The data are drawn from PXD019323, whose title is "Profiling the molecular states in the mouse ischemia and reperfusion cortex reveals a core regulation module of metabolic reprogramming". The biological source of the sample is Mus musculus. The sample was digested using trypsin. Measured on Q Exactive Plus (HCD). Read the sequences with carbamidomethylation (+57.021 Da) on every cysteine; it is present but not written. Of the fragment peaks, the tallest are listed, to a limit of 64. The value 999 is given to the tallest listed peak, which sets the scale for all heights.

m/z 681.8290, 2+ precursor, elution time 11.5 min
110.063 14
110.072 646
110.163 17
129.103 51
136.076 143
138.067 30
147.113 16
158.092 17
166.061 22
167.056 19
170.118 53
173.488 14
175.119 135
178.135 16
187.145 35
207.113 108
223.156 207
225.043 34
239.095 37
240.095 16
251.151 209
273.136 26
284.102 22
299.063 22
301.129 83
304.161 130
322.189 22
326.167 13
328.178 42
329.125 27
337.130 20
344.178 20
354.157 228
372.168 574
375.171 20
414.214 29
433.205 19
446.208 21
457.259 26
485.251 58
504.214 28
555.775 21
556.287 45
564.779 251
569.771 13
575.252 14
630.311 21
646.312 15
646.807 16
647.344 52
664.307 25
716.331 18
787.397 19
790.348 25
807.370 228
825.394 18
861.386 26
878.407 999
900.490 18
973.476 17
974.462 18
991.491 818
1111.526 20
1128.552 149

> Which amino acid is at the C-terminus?
Arginine, written R.

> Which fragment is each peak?
175.12	y1 +R
304.16	y2 +E
433.21	y3 +E
647.34	y4 +K[+86.0368]
807.37	y5 +C
878.41	y6 +A
991.49	y7 +L
1128.55	y8 +H
564.78	y8 2+
646.31	y9 2+ +Y
372.17	b3 +AYH
485.25	b4 +L
556.29	b5 +A
158.09	y1-NH3
630.31	y4-NH3
790.35	y5-NH3
861.39	y6-NH3
973.48	y7-H2O
974.46	y7-NH3
1111.53	y8-NH3
555.78	y8-H2O 2+
354.16	b3-H2O
207.11	a2
457.26	a4
223.16	int. HL-CO
251.15	int. HL
273.14	int. YH-CO
301.13	int. YH
322.19	int. HLA
375.17	int. CK[+86.0368]
414.21	int. YHL
446.21	int. ACK[+86.0368]
504.21	int. CK[+86.0368]E
575.25	int. ACK[+86.0368]E
110.07	immonium H
136.08	immonium Y

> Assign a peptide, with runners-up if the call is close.
AYHLACK[+86.0368]EER
ID confidence: probable, 90%

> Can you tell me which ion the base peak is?
m/z 878.407, ion y6, the last 6 residues (ACKEER), charge 1+.

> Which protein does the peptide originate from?
Protein kinase C and casein kinase substrate in neurons protein 1 (Pacsin1, Q61644), residues 156 to 165.

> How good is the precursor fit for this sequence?
The calculated m/z comes out at 681.8272, for an error of +2.7 ppm.